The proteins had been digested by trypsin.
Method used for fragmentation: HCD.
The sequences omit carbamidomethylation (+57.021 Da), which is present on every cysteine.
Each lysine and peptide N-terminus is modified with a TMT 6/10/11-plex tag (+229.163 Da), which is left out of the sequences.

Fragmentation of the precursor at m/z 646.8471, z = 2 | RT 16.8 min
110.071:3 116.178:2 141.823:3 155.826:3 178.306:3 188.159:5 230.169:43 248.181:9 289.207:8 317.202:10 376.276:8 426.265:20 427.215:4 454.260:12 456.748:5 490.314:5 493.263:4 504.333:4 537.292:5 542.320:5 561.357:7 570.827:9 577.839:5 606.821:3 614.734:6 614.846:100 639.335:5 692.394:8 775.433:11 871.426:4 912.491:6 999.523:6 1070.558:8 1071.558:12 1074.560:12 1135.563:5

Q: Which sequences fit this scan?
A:
1) SHM(+15.99)MANK 95%

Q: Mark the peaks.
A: 110.071 Imm-H | 230.169 whole tag | 289.207 a1 | 317.202 b1 | 376.276 y1 | 426.265 a2 | 454.260 b2 | 490.314 y2 | 561.357 y3 | 614.846 prec-CH4SO²⁺ | 692.394 y4 | 775.433 y5-CH4SO | 912.491 y6-CH4SO

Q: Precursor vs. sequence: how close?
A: +1.1 ppm, based on a calculated m/z of 646.8464.

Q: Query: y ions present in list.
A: y1, y2, y3 and y4.

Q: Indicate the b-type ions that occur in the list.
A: b1 and b2.

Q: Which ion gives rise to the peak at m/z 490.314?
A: m/z 490.314 is labelled y2, which refers to the last 2 residues (NK), charge 1+.